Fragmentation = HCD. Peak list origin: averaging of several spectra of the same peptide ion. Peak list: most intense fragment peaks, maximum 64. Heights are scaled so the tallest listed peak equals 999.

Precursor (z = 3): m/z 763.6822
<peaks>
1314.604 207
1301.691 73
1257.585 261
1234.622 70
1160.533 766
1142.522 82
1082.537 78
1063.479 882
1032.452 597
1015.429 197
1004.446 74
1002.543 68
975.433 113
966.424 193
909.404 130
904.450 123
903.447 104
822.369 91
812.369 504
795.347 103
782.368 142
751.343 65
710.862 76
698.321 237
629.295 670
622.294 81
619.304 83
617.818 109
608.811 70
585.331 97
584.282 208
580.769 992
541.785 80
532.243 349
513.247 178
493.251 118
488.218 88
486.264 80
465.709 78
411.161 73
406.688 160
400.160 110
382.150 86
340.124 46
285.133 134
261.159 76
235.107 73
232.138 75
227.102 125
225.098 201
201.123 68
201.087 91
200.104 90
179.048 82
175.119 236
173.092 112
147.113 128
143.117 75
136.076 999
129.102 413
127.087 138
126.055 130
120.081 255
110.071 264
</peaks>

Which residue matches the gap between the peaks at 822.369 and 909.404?
The spacing comes out at 87.035. That corresponds to serine (S), residue mass 87.032.

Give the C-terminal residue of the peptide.
It is arginine (R).

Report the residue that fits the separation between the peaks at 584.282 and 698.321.
That is a gap of 114.039, so it matches asparagine (N) (residue mass 114.043).

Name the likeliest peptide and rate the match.
1. HFDLANNYGPPPGSAEENFGR: very high

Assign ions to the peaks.
110.071 = immonium H, 120.081 = immonium F, 136.076 = immonium Y, 173.092 = internal AE-CO, 175.119 = y1, 201.087 = internal AE, 232.138 = y2, 285.133 = b2, 382.150 = b3-H2O, 400.160 = b3, 406.688 = b7^2, 488.218 = b8^2, 493.251 = y4, 513.247 = b4, 532.243 = y10^2, 580.769 = y11^2, 584.282 = b5, 622.294 = y5, 629.295 = y12^2, 698.321 = b6, 751.343 = y6, 795.347 = b7-NH3, 812.369 = b7, 822.369 = y7, 909.404 = y8, 966.424 = y9, 975.433 = b8, 1004.446 = a9, 1015.429 = b9-NH3, 1032.452 = b9, 1063.479 = y10, 1142.522 = y11-H2O, 1160.533 = y11, 1257.585 = y12, 1314.604 = y13

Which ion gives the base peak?
m/z 136.076 is immonium Y: the immonium ion of tyrosine.

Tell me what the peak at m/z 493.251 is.
Ion: y4. m/z: 493.251. Corresponds to the last 4 residues (NFGR), charge 1+.